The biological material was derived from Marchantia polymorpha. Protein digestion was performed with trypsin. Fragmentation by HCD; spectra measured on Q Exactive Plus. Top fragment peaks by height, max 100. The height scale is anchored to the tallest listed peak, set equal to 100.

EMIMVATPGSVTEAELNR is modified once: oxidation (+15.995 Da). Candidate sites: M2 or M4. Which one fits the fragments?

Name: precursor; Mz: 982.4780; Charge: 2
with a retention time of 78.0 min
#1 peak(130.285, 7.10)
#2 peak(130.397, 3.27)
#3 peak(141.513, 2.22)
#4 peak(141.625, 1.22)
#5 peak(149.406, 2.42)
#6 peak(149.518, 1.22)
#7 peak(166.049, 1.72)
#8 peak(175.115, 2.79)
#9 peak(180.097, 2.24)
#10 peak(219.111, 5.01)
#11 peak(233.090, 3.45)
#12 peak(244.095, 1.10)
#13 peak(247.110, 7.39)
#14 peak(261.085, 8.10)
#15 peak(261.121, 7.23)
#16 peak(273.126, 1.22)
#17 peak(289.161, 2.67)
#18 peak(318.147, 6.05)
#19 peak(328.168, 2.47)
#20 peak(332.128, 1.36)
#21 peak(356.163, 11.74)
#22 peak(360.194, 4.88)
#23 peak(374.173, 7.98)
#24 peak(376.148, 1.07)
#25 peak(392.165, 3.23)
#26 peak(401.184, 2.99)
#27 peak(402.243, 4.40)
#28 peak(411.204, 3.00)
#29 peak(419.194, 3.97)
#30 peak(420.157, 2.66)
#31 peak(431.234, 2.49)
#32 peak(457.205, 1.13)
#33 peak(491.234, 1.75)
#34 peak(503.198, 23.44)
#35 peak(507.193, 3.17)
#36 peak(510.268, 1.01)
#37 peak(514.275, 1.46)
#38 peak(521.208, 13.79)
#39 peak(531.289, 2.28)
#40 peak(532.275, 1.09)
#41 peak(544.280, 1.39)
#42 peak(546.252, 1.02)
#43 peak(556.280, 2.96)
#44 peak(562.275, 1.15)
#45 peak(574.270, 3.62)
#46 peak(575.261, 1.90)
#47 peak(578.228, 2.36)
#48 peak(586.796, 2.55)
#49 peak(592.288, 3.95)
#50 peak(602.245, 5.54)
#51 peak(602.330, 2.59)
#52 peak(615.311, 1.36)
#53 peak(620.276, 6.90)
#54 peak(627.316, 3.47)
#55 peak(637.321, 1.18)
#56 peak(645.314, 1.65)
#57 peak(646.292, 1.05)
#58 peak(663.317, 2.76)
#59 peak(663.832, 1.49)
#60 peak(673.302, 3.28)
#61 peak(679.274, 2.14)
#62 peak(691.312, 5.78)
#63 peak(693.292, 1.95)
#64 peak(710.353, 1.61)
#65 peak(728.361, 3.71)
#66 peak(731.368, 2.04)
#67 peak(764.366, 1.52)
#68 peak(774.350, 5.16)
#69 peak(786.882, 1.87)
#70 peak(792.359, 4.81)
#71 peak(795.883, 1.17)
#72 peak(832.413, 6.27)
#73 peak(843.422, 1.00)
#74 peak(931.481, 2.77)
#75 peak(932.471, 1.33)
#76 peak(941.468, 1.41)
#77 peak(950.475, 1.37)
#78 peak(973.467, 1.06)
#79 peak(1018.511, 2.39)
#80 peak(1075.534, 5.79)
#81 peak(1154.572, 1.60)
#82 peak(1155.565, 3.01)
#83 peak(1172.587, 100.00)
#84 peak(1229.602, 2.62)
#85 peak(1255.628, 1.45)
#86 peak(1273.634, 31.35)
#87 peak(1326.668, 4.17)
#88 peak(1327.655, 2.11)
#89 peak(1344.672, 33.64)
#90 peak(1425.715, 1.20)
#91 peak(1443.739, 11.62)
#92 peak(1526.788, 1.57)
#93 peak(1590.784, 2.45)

On the basis of b3+ at 374.173, y15++ at 795.883 and y15+ at 1590.784, the site that fits is M4, not M2. The position is M4, as in EMIM[Oxidation]VATPGSVTEAELNR.

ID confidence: 99%
Matched peaks: 247.110 [M[Oxidation]V internal]; 289.161 [y2+]; 318.147 [M[Oxidation]VA internal]; 356.163 [b3-H2O+]; 360.194 [IM[Oxidation]V internal]; 374.173 [b3+]; 392.165 [MIM[Oxidation] internal]; 402.243 [y3+]; 419.194 [M[Oxidation]VAT internal]; 431.234 [IM[Oxidation]VA internal]; 491.234 [MIM[Oxidation]V internal]; 503.198 [b4-H2O+]; 521.208 [b4+]; 531.289 [y4+]; 556.280 [b5-CH4SO+]; 586.796 [y11++]; 620.276 [b5+]; 627.316 [b6-CH4SO+]; 637.321 [y12++]; 663.317 [a6+]; 663.832 [y13-H2O++]; 673.302 [b6-H2O+]; 691.312 [b6+]; 728.361 [b7-CH4SO+]; 731.368 [y6+]; 764.366 [a7+]; 774.350 [b7-H2O+]; 786.882 [y15-H2O++]; 792.359 [b7+]; 795.883 [y15++]; 832.413 [y7+]; 843.422 [y16-H2O++]; 931.481 [y8+]; 950.475 [precursor-CH4SO++]; 973.467 [precursor-H2O++]; 1018.511 [y9+]; 1075.534 [y10+]; 1154.572 [y11-H2O+]; 1155.565 [y11-NH3+]; 1172.587 [y11+]; 1255.628 [y12-H2O+]; 1273.634 [y12+]; 1326.668 [y13-H2O+]; 1327.655 [y13-NH3+]; 1344.672 [y13+]; 1443.739 [y14+]; 1590.784 [y15+]